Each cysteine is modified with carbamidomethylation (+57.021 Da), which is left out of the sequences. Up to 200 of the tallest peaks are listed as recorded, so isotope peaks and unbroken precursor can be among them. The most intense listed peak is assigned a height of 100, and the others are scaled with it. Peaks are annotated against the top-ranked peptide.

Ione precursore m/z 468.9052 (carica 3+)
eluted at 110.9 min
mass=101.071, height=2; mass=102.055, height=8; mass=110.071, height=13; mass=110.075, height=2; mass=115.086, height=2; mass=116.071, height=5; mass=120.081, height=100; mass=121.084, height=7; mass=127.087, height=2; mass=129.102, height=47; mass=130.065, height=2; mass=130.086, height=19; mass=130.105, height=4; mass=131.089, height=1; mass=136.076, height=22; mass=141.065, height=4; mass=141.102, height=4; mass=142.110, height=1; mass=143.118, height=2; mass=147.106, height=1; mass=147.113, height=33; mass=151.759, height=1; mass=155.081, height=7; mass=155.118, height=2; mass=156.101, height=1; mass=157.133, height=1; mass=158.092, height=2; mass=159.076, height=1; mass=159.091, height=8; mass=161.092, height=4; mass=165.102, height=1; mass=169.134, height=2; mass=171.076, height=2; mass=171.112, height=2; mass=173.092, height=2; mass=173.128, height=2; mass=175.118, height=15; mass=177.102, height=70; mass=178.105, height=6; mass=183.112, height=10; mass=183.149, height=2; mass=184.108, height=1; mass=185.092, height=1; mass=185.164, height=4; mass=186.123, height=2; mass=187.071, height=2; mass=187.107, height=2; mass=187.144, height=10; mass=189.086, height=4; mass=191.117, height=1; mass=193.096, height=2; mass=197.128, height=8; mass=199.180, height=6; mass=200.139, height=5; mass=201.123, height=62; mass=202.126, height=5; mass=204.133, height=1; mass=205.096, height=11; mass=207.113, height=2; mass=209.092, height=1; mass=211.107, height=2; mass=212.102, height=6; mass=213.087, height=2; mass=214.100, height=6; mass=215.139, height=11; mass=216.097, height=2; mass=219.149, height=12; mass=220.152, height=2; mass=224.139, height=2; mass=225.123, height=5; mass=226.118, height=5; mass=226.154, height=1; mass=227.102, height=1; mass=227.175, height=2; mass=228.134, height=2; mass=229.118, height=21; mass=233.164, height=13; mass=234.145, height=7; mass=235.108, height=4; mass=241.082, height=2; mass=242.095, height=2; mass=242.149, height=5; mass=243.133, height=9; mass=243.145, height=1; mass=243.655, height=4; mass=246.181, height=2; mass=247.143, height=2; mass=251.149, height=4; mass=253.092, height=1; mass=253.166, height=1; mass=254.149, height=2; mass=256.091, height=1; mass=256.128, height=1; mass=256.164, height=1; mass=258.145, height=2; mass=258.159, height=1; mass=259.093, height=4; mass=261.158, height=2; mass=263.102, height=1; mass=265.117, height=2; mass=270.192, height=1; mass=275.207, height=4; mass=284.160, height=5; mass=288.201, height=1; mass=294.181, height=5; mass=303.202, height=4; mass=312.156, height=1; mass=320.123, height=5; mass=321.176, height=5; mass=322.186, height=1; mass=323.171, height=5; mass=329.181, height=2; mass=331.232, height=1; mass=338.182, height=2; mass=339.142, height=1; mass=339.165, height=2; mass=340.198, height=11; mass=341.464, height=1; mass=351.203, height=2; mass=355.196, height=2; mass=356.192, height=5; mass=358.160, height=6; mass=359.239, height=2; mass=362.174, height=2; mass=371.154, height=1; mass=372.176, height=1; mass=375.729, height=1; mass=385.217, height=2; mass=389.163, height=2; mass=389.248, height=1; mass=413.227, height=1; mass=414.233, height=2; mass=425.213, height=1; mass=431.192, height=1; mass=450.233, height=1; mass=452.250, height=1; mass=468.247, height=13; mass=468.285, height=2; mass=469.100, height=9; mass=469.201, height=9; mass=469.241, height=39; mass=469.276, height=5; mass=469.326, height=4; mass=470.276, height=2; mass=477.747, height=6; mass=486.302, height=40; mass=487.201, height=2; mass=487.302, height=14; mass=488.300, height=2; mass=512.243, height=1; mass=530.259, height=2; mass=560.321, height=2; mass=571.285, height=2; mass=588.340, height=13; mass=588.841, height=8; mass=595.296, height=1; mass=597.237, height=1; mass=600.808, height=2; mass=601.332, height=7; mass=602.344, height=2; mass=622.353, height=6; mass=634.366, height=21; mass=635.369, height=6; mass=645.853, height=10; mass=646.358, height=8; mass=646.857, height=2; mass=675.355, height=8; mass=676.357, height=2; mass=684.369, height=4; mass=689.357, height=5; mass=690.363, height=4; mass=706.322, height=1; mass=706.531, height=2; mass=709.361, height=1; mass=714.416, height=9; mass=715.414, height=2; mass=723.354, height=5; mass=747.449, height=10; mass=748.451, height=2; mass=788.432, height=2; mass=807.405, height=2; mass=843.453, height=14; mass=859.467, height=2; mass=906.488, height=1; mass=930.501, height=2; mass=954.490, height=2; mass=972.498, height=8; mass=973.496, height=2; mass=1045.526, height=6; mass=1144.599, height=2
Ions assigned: 147.11 (y1) | 275.21 (y2) | 389.25 (y3) | 486.30 (y4) | 243.66 (y4 2+) | 601.33 (y5) | 714.42 (y6) | 843.45 (y7) | 972.50 (y8) | 600.81 (y10 2+) | 205.10 (b2) | 320.12 (b3) | 129.10 (y1-H2O) | 130.09 (y1-NH3) | 413.23 (y7-H2O 2+) | 954.49 (y8-H2O) | 477.75 (y8-H2O 2+) | 177.10 (a2) | 340.20 (internal-PNK) | 358.16 (internal-DIE) | 372.18 (internal-IEE) | 487.20 (internal-DIEE) | 102.06 (E immonium) | 120.08 (F immonium) | 121.08 (F immonium M+1) | 130.11 (y1-H2O M+1) | 131.09 (y1-NH3 M+1) | 178.11 (a2 M+1) | 487.30 (y4 M+1) | 715.41 (y6 M+1) | 973.50 (y8 M+1)
Sequence: GFDIEELDPNKK (99%)
Modifications: none | Molecular formula: C62H97N15O22 | Precursor mass error: +0.4 ppm | Intensity explained: 39% | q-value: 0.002 | Neutral mass: 1403.694 Da | Residues whose order the peaks leave open: G1-F2

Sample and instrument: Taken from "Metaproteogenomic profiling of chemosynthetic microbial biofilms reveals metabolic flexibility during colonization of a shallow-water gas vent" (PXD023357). Sample details: organism: microbial mat metagenome (Epsilon- and Gammaproteobacteria); material: filamentous microbial biofilm; setting: shallow-water marine gas vent, about 3 m depth; extract: total protein, Laemmli buffer and urea, in-gel trypsin digest; method: label-free nanoLC-MS/MS, C18, Q Exactive HF, data-dependent acquisition. Protein digestion was performed with trypsin.